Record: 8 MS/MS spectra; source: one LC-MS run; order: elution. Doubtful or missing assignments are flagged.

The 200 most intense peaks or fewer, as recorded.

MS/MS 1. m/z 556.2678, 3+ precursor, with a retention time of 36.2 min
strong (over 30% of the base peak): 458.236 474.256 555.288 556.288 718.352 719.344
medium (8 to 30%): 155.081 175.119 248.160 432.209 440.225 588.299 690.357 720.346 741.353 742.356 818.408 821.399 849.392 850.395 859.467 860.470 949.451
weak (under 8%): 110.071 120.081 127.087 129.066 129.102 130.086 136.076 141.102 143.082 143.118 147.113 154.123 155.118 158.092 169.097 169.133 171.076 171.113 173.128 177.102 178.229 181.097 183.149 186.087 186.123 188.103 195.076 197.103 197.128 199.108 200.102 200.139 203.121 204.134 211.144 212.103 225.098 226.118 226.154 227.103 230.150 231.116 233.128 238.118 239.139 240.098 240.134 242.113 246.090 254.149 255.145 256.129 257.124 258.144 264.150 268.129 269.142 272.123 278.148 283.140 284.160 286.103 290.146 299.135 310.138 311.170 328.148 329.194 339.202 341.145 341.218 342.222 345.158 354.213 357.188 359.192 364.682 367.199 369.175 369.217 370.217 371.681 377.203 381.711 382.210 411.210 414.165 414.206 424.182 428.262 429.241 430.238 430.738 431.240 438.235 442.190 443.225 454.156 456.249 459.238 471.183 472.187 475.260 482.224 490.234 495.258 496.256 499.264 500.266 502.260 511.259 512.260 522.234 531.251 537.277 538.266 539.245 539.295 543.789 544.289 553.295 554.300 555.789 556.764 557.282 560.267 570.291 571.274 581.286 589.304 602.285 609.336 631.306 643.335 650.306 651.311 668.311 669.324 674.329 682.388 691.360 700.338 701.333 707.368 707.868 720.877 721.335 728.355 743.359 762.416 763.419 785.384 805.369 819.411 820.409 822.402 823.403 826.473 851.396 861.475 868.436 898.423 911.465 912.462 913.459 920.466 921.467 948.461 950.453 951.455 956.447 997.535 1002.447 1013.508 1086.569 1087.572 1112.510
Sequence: RAETPYMVMNPETK
Match probability: 0.99
Mods: none; Elemental formula: C71H115N19O23S2; Calculated mass: 1665.7855 Da; Error: -2.3 ppm; Cleavage: one end was not made by the enzyme
Assignments: {"129.102": "y1-H2O", "130.086": "y1-NH3", "136.076": "Y immonium", "147.113": "y1", "171.113": "int(TP-CO)", "181.097": "int(TP-H2O)", "199.108": "int(TP)", "203.121": "int(MV-CO)", "212.103": "int(NP)", "227.103": "int(PE)", "230.150": "y2-H2O", "231.116": "int(MV)", "246.090": "int(MN)", "248.160": "y2", "269.142": "b5-H2O²⁺", "278.148": "b5²⁺", "310.138": "int(ETP-H2O)", "328.148": "int(ETP)", "329.194": "a3", "341.145": "int(NPE)", "345.158": "int(VMN)", "357.188": "b3", "359.192": "y3-H2O", "377.203": "y3", "430.238": "a4", "431.240": "a4+i", "440.225": "b4-H2O", "442.190": "int(NPET)", "456.249": "y4-H2O", "458.236": "b4", "459.238": "b4+i", "472.187": "int(MNPE)", "474.256": "y4", "475.260": "y4+i", "531.251": "b9-H2O²⁺", "537.277": "b5-H2O", "538.266": "b5-NH3", "570.291": "y5-H2O", "571.274": "y5-NH3", "588.299": "y5", "589.304": "y5+i", "690.357": "a6", "691.360": "a6+i", "700.338": "b6-H2O", "718.352": "b6", "719.344": "y6", "720.346": "y6+i", "818.408": "y7", "819.411": "y7+i", "820.409": "y7+2i", "821.399": "a7", "822.402": "a7+i", "823.403": "a7+2i", "849.392": "b7", "850.395": "b7+i", "851.396": "b7+2i", "920.466": "a8", "921.467": "a8+i", "948.461": "b8", "949.451": "y8", "950.453": "y8+i", "951.455": "y8+2i", "1112.510": "y9"}

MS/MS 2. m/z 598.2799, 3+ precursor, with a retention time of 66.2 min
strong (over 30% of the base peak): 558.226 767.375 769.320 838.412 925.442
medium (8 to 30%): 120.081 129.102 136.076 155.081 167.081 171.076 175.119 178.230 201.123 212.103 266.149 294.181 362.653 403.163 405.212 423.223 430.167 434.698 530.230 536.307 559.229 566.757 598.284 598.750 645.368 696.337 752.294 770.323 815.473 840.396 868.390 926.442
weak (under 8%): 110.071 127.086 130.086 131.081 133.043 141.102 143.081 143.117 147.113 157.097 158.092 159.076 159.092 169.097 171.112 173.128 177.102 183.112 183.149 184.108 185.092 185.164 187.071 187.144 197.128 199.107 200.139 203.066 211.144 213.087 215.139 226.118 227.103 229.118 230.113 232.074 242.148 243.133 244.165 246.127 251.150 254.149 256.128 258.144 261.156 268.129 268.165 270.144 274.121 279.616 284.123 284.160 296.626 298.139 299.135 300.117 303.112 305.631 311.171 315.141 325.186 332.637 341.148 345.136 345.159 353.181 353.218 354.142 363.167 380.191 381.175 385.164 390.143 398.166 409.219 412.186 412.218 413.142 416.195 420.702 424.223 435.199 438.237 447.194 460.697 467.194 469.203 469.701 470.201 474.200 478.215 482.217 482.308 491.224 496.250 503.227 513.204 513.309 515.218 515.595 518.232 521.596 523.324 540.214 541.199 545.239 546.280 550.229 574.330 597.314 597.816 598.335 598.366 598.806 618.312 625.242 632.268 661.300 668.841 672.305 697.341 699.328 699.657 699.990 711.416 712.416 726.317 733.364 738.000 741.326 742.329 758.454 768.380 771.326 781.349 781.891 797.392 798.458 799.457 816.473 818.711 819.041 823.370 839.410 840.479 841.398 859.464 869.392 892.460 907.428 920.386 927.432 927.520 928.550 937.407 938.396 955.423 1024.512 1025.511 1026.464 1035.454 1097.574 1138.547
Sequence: [+43.0058]-DRDQPNVSAAC[+57.0215]LEFK
Match probability: 0.85
Other contenders: none of these - 0.15
Mods: carbamylation on the N-terminus and carbamidomethylation on C11; Elemental formula: C74H117N23O27S; Calculated mass: 1791.8210 Da; Error: -1.7 ppm
Assignments: {"120.081": "F immonium", "129.102": "y1-H2O", "130.086": "y1-NH3", "131.081": "int(SA-CO)", "133.043": "C(cam) immonium", "143.081": "int(AA)", "147.113": "y1", "159.076": "int(SA)", "184.108": "int(PN-CO)", "212.103": "int(PN)", "215.139": "int(LE-CO)", "226.118": "int(QP)", "230.113": "int(SAA)", "232.074": "int(AC[+57.0215])", "243.133": "int(LE)", "246.127": "int(C[+57.0215]L-CO)", "258.144": "int(VSA)", "274.121": "int(C[+57.0215]L)", "279.616": "b4²⁺", "294.181": "y2", "303.112": "int(AAC[+57.0215])", "311.171": "int(PNV)", "315.141": "b2", "345.159": "int(AC[+57.0215]L)", "385.164": "b6²⁺", "390.143": "int(SAAC[+57.0215])", "403.163": "int(C[+57.0215]LE)", "405.212": "y3-H2O", "413.142": "b3-NH3", "416.195": "int(AAC[+57.0215]L)", "423.223": "y3", "424.223": "y3+i", "430.167": "b3", "434.698": "b7²⁺", "435.199": "b7²⁺+i", "469.701": "b8-NH3²⁺", "470.201": "b8-NH3²⁺+i", "474.200": "int(AC[+57.0215]LE)", "478.215": "b8²⁺", "530.230": "a4", "536.307": "y4", "540.214": "b4-H2O", "541.199": "b4-NH3", "550.229": "int(C[+57.0215]LEF)", "558.226": "b4", "559.229": "b4+i", "598.284": "precursor³⁺", "618.312": "y11²⁺", "696.337": "y5", "697.341": "y5+i", "741.326": "b13-H2O²⁺", "752.294": "b6-NH3", "767.375": "y6", "768.380": "y6+i", "769.320": "b6", "770.323": "b6+i", "771.326": "b6+2i", "838.412": "y7", "839.410": "y7+i", "840.396": "a7", "841.398": "a7+i", "868.390": "b7", "869.392": "b7+i", "907.428": "y8-H2O", "925.442": "y8", "926.442": "y8+i", "927.432": "a8", "937.407": "b8-H2O", "938.396": "b8-NH3", "955.423": "b8", "1024.512": "y9", "1025.511": "y9+i", "1026.464": "b9", "1138.547": "y10"}

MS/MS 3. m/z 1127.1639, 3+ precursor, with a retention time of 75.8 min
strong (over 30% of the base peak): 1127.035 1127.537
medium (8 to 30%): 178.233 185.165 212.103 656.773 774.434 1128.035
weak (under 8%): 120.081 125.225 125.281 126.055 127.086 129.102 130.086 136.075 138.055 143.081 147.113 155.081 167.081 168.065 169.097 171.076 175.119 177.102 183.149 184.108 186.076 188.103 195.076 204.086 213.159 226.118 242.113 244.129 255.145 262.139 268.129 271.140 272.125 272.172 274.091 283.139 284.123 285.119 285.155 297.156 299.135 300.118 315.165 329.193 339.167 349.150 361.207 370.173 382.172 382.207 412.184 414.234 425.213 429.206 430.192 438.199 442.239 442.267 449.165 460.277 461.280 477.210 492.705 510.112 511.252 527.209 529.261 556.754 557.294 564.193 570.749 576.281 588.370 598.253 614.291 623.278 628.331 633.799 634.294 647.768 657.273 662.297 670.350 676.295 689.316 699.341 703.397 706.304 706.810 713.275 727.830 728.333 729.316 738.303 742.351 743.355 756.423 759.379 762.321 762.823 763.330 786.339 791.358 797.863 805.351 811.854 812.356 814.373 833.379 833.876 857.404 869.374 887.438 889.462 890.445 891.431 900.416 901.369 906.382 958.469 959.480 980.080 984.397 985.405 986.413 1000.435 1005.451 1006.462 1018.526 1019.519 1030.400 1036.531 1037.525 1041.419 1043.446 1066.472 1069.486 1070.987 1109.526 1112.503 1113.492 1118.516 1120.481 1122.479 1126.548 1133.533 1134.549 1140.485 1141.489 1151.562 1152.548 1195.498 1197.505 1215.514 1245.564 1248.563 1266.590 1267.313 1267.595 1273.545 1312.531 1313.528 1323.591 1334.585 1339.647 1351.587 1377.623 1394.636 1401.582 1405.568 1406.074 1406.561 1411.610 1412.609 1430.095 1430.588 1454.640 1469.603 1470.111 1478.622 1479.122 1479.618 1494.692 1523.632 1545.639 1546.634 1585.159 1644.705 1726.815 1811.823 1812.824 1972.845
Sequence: LVPNPGQEDADRDGVGDVC[+47.9847]QDDFDADKVVDK
Match probability: 0.90
Mods: trioxidation on C19; Elemental formula: C138H215N39O58S; Calculated mass: 3378.4794 Da; Error: -2.8 ppm
Assignments: {"120.081": "F immonium", "129.102": "y1-H2O", "130.086": "y1-NH3", "147.113": "y1", "185.165": "a2", "213.159": "b2", "244.129": "y2-H2O", "262.139": "y2", "272.125": "int(DGV)", "283.139": "int(PGQ)", "315.165": "int(ADK)", "361.207": "y3", "412.184": "int(PGQE)", "414.234": "int(ADKV)", "430.192": "int(DADK)", "442.267": "y4-H2O", "449.165": "int(DFDA)", "460.277": "y4", "461.280": "y4+i", "510.112": "int(C[+47.9847]QDD)", "527.209": "int(PGQED)", "576.281": "y10²⁺", "588.370": "y5", "623.278": "int(PNPGQE)", "633.799": "y11²⁺", "689.316": "y12-NH3²⁺", "703.397": "y6", "756.423": "y7-H2O", "774.434": "y7", "889.462": "y8", "1018.526": "y9-H2O", "1036.531": "y9", "1037.525": "y9+i", "1113.492": "y20-H2O²⁺", "1118.516": "b11-H2O", "1122.479": "y20²⁺", "1133.533": "y10-H2O", "1151.562": "y10", "1215.514": "y22²⁺", "1248.563": "y11-H2O", "1266.590": "y11", "1267.595": "y11+i", "1377.623": "y12-NH3", "1394.636": "y12", "1401.582": "y25²⁺", "1430.095": "y26²⁺", "1430.588": "y26²⁺+i", "1469.603": "y27-H2O²⁺", "1470.111": "y27-H2O²⁺+i", "1478.622": "y27²⁺", "1479.122": "y27²⁺+i", "1479.618": "y27²⁺+2i", "1545.639": "y13", "1546.634": "y13+i", "1644.705": "y14", "1972.845": "y18"}

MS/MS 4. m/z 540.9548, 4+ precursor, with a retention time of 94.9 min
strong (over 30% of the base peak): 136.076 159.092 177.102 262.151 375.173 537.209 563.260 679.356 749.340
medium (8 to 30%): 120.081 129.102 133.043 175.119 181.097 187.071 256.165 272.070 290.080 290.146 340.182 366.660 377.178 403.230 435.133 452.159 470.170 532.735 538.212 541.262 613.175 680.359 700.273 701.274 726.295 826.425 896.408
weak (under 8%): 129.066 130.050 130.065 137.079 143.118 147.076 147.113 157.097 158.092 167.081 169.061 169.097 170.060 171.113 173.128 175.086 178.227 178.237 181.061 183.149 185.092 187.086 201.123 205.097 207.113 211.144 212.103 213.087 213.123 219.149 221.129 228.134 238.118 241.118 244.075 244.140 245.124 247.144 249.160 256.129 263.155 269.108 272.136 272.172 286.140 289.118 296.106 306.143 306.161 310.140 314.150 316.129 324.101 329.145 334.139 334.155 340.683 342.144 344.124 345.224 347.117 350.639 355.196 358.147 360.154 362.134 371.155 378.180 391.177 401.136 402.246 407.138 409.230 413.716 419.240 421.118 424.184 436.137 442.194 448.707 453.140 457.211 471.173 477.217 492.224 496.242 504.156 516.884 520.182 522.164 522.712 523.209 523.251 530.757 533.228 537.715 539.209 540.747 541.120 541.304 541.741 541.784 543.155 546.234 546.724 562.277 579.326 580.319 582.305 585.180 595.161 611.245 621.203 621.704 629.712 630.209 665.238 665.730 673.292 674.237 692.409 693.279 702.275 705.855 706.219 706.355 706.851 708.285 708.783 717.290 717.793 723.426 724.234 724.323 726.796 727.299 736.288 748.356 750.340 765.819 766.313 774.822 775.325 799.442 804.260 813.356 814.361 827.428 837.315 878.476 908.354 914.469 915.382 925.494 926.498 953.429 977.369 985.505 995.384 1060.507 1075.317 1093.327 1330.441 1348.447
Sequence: EC[+57.0215]YC[+57.0215]PPDFPSALYC[+57.0215]DSR + an aluminium ion in place of three protons (+23.958 Da) (site open)
Match probability: 0.90
Assignments: {"120.081": "F immonium", "133.043": "C(cam) immonium", "136.076": "Y immonium", "137.079": "Y immonium+i", "158.092": "y1-NH3", "175.119": "y1", "238.118": "int(PSA-H2O)", "244.140": "y2-H2O", "245.124": "y2-NH3", "256.129": "int(PSA)", "262.151": "y2", "263.155": "y2+i", "269.108": "y4²⁺", "272.070": "b2-H2O", "290.080": "b2", "350.639": "y5²⁺", "360.154": "y3-NH3", "377.178": "y3", "378.180": "y3+i", "435.133": "b3-H2O", "436.137": "b3-H2O+i", "453.140": "b3", "520.182": "y4-NH3", "537.209": "y4", "538.212": "y4+i", "585.180": "a4", "595.161": "b4-H2O", "613.175": "b4", "700.273": "y5", "701.274": "y5+i", "702.275": "y5+2i", "717.290": "y12-H2O²⁺", "717.793": "y12-H2O²⁺+i", "726.295": "y12²⁺", "726.796": "y12²⁺+i", "727.299": "y12²⁺+2i", "765.819": "y13-H2O²⁺", "774.822": "y13²⁺", "775.325": "y13²⁺+i", "813.356": "y6", "814.361": "y6+i", "1075.317": "b8-H2O", "1093.327": "b8", "1330.441": "b11-H2O", "1348.447": "b11"}

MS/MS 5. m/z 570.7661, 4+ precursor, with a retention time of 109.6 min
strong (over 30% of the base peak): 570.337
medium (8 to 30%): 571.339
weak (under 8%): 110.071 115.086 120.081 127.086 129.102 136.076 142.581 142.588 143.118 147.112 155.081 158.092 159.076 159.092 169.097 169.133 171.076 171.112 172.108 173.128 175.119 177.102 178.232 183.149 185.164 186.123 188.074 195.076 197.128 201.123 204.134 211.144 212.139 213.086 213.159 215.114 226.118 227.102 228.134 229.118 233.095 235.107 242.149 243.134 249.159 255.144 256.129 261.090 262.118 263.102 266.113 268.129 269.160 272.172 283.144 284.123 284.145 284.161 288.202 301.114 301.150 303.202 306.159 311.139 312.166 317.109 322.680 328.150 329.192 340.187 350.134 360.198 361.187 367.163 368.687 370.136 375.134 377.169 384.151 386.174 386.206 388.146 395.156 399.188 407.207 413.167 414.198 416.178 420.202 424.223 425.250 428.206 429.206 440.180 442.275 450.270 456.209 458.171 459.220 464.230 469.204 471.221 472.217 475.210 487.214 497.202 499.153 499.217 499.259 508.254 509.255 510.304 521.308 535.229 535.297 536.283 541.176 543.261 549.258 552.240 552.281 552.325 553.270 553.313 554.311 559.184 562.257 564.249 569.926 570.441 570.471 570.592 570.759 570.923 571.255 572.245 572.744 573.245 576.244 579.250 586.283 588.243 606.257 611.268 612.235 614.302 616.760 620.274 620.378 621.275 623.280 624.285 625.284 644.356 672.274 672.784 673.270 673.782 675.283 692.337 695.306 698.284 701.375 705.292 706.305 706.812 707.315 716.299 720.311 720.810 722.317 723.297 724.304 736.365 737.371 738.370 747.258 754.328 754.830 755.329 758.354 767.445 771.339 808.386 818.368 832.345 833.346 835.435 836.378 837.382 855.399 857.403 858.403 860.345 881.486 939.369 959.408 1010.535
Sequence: FYEGPELVADSNVVLDTTMR plus an aluminium ion in place of three protons (+23.958 Da), site not determined
Match probability: 0.90
Assignments: {"120.081": "F immonium", "136.076": "Y immonium", "158.092": "y1-NH3", "175.119": "y1", "266.113": "int(EGP-H2O)", "283.144": "a2", "284.123": "int(EGP)", "284.145": "a2+i", "301.150": "int(SNV)", "306.159": "y2", "311.139": "b2", "317.109": "int(DSN)", "350.134": "int(YEG)", "368.687": "y6²⁺", "388.146": "int(ADSN)", "407.207": "y3", "416.178": "int(DSNV)", "440.180": "b3", "469.204": "a4", "497.202": "b4", "508.254": "y4", "509.255": "y4+i", "576.244": "b5-H2O", "606.257": "y5-NH3", "623.280": "y5", "624.285": "y5+i", "625.284": "y5+2i", "736.365": "y6", "737.371": "y6+i", "738.370": "y6+2i", "747.258": "b6", "832.345": "a7", "833.346": "a7+i", "835.435": "y7", "860.345": "b7", "959.408": "b8"}

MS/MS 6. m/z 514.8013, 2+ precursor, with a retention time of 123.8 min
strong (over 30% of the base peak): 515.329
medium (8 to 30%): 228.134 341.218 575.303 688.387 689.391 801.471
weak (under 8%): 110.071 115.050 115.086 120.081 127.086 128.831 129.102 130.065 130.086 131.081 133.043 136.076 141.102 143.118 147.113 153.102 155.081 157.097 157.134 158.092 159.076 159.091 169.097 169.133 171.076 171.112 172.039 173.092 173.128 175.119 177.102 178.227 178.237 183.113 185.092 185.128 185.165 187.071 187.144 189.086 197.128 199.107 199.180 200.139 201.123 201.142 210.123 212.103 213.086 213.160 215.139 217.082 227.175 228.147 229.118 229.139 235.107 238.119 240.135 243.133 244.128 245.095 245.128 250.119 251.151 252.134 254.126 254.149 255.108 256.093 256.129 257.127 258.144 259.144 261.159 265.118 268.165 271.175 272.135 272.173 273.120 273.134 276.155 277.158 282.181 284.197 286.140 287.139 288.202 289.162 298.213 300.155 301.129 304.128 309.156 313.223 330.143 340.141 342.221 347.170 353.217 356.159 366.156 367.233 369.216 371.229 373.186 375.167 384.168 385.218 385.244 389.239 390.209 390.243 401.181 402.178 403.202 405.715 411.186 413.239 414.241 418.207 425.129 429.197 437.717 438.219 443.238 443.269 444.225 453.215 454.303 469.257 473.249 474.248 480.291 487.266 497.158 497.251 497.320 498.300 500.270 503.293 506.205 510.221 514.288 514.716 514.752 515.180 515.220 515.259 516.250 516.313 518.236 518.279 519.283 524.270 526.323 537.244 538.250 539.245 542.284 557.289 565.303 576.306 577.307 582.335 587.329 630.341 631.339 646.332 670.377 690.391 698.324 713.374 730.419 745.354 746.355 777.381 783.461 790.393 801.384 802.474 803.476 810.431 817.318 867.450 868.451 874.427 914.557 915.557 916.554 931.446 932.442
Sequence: [+43.0058]-ALILGELEK
Match probability: 0.85
Other contenders: none of these - 0.15
Mods: carbamylation on the N-terminus; Elemental formula: C46H81N11O15; Calculated mass: 1027.5914 Da; Error: -3.2 ppm
Assignments: {"115.050": "b1", "129.102": "y1-H2O", "130.086": "y1-NH3", "143.118": "int(LG-CO)", "147.113": "y1", "159.076": "int(GE-CO)", "171.112": "int(LG)", "187.071": "int(GE)", "199.180": "int(LI-CO)", "200.139": "a2", "201.142": "a2+i", "210.123": "b2-H2O", "215.139": "int(EL-CO)", "227.175": "int(LI)", "228.134": "b2", "229.139": "b2+i", "243.133": "int(EL)", "258.144": "y2-H2O", "276.155": "y2", "277.158": "y2+i", "284.197": "int(ILG)", "300.155": "int(LGE)", "313.223": "a3", "341.218": "b3", "342.221": "b3+i", "371.229": "y3-H2O", "389.239": "y3", "390.243": "y3+i", "413.239": "int(ILGE)", "414.241": "int(ILGE)+i", "429.197": "int(GELE)", "454.303": "b4", "500.270": "y4-H2O", "518.279": "y4", "519.283": "y4+i", "557.289": "y5-H2O", "575.303": "y5", "576.306": "y5+i", "577.307": "y5+2i", "670.377": "y6-H2O", "688.387": "y6", "689.391": "y6+i", "690.391": "y6+2i", "783.461": "y7-H2O", "801.471": "y7", "802.474": "y7+i", "803.476": "y7+2i", "914.557": "y8", "915.557": "y8+i", "916.554": "y8+2i"}

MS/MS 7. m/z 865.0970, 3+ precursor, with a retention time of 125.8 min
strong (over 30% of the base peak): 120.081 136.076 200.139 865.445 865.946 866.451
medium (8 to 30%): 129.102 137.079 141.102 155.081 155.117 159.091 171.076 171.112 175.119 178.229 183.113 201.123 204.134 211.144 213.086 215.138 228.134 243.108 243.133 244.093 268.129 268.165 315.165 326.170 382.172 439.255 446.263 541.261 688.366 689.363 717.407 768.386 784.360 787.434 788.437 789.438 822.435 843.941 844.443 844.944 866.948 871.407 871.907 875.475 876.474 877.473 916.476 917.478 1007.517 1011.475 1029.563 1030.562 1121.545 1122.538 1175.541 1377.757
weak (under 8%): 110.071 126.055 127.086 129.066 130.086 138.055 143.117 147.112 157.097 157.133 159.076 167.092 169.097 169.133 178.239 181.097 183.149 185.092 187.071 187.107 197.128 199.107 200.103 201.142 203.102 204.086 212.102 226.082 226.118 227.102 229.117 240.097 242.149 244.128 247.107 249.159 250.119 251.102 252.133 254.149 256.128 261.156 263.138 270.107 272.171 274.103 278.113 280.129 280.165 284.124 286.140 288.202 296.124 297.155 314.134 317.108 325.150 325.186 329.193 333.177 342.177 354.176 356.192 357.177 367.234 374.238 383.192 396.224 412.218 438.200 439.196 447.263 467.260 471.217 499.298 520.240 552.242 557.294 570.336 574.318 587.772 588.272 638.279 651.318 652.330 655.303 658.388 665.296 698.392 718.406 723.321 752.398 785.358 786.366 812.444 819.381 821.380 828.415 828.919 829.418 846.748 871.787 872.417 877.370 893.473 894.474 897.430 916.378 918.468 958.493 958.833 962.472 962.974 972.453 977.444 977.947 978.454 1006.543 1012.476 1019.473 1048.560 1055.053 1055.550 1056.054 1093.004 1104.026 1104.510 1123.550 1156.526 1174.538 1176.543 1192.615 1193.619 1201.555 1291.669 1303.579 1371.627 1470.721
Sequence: NIPTVNENLENYYLEVNQLE[+57.0215]K
Match probability: 0.60
Other contenders: NIPTVNENLENYYLEVNQLEK[+57.0215] - 0.10; none of these - 0.30
Assignments (top candidate): {"129.102": "y1-H2O", "130.086": "y1-NH3", "136.076": "Y immonium", "137.079": "Y immonium+i", "147.112": "y1", "167.092": "y2²⁺", "200.139": "a2", "201.142": "a2+i", "228.134": "b2", "315.165": "y2-H2O", "325.186": "b3", "333.177": "y2", "342.177": "int(VNQ)", "356.192": "int(NQL)", "357.177": "int(ENL)", "412.218": "int(PTVN)", "446.263": "y3", "447.263": "y3+i", "471.217": "int(NENL)", "520.240": "int(LENY)", "541.261": "int(PTVNE)", "557.294": "y4-NH3", "574.318": "y4", "655.303": "int(PTVNEN)", "688.366": "y5", "768.386": "b7", "787.434": "y6", "916.476": "y7", "917.478": "y7+i", "1029.563": "y8", "1030.562": "y8+i", "1192.615": "y9", "1193.619": "y9+i"}

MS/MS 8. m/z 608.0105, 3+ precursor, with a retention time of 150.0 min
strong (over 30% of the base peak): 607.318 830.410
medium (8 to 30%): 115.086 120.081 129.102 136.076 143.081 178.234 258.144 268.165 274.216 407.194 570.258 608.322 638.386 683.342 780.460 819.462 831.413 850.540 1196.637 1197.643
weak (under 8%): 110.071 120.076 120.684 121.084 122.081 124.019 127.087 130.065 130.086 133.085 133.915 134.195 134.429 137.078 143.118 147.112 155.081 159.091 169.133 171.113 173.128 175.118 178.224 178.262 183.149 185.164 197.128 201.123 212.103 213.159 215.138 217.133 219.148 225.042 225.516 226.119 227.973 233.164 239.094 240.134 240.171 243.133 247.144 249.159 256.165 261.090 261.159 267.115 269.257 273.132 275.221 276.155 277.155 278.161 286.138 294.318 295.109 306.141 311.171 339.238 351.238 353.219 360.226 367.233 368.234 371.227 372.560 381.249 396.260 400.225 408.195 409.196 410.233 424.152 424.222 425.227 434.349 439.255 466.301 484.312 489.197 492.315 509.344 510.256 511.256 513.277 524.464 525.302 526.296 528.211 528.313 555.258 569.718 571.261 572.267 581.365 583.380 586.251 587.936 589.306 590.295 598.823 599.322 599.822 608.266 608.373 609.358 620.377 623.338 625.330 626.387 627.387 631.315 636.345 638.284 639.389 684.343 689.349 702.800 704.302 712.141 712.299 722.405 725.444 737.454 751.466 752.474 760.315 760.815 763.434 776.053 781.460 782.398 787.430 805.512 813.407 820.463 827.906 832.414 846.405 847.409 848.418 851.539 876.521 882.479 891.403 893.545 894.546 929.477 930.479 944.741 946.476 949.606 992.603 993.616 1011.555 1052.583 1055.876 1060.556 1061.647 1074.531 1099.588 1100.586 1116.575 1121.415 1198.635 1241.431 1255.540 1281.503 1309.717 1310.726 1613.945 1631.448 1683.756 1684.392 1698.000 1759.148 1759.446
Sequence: [+43.0058]-VLEKLPGLVFLYMEK
Match probability: 0.85
Other contenders: none of these - 0.15
Mods: carbamylation on the N-terminus; Elemental formula: C87H140N18O22S; Calculated mass: 1821.0110 Da; Error: -0.7 ppm
Assignments: {"115.086": "a1", "120.081": "F immonium", "121.084": "F immonium+i", "127.087": "int(PG-CO)", "129.102": "y1-H2O", "130.086": "y1-NH3", "136.076": "Y immonium", "137.078": "Y immonium+i", "143.081": "b1", "143.118": "int(GL-CO)", "147.112": "y1", "155.081": "int(PG)", "171.113": "int(GL)", "185.164": "int(LV-CO)", "213.159": "int(LV)", "215.138": "int(LE-CO)", "219.148": "int(VF-CO)", "233.164": "int(FL-CO)", "243.133": "int(LE)", "247.144": "int(VF)", "249.159": "int(LY-CO)", "256.165": "b2", "258.144": "y2-H2O", "261.090": "int(ME)", "261.159": "int(FL)", "267.115": "int(YM-CO)", "268.165": "int(LPG)", "276.155": "y2", "277.155": "int(LY)", "278.161": "int(LY)+i", "295.109": "int(YM)", "339.238": "int(KLP)", "353.219": "b6-H2O²⁺", "360.226": "int(LVF)", "367.233": "int(PGLV)", "368.234": "int(PGLV)+i", "371.227": "int(LEK)", "381.249": "int(LPGL)", "396.260": "int(KLPG)", "407.194": "y3", "408.195": "int(LYM)", "409.196": "int(LYM)+i", "424.152": "int(YME)", "424.222": "int(FLY)", "425.227": "int(FLY)+i", "484.312": "int(LEKL)", "570.258": "y4", "571.261": "y4+i", "572.267": "y4+2i", "598.823": "y10²⁺", "626.387": "b5", "627.387": "int(PGLVFL)", "683.342": "y5", "684.343": "y5+i", "763.434": "b7-NH3", "780.460": "b7", "781.460": "b7+i", "830.410": "y6", "831.413": "y6+i", "832.414": "y6+2i", "876.521": "b8-NH3", "893.545": "b8", "894.546": "b8+i", "929.477": "y7", "930.479": "y7+i", "992.603": "b9", "1099.588": "y9", "1100.586": "y9+i", "1196.637": "y10", "1197.643": "y10+i", "1309.717": "y11", "1310.726": "y11+i"}

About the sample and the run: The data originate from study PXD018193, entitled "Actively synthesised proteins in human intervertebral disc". Species of origin: Homo sapiens. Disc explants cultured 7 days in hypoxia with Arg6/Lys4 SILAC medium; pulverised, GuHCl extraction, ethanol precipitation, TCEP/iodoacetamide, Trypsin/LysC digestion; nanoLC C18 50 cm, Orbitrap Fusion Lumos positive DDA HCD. Recorded for this sample: material: annulus fibrosus; treatment: ex vivo explant culture with heavy arginine and lysine in hypoxia (1% oxygen); time: 7 days; medium: arginine- and lysine-free alpha-MEM with 10% dialysed FBS, Arg6 and Lys4. Proteins were cut into peptides with trypsin. Which instrument and fragmentation? Orbitrap Fusion Lumos and HCD.